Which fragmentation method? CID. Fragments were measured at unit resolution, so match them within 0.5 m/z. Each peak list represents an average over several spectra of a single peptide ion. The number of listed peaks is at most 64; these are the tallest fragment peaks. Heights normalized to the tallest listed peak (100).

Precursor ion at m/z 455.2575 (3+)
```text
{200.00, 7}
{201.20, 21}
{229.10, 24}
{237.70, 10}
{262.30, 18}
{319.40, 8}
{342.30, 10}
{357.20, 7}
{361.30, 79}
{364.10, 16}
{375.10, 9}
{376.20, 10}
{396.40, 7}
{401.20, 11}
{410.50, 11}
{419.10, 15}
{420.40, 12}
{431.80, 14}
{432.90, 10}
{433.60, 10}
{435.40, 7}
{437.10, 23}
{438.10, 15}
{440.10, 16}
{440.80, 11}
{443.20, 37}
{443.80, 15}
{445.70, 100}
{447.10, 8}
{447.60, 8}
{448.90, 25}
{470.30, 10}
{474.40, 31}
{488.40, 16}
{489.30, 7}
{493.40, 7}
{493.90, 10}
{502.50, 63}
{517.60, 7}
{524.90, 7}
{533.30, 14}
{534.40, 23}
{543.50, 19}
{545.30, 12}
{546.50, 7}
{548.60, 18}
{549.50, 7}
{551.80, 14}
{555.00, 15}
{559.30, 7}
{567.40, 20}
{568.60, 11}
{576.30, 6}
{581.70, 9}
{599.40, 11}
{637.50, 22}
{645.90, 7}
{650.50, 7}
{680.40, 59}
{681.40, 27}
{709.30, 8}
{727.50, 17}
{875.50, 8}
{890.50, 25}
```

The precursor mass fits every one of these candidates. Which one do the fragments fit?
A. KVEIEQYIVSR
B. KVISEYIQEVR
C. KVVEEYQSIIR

A, peptide KVEIEQYIVSR. Matches (b and y ions) = 17 for A, 2 for B and 6 for C.

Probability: 99%
Peak labels:
b_7++: 445.70
y_3: 361.30
b_8++: 502.50
y_4: 474.40
b_7: 890.50
y_5: 637.50
y_2: 262.30
b_6: 727.50
b_9++: 551.80
b_5: 599.40
y_4++: 237.70
b_4: 470.30
y_5++: 319.40
b_8-H2O++: 493.40
b_3: 357.20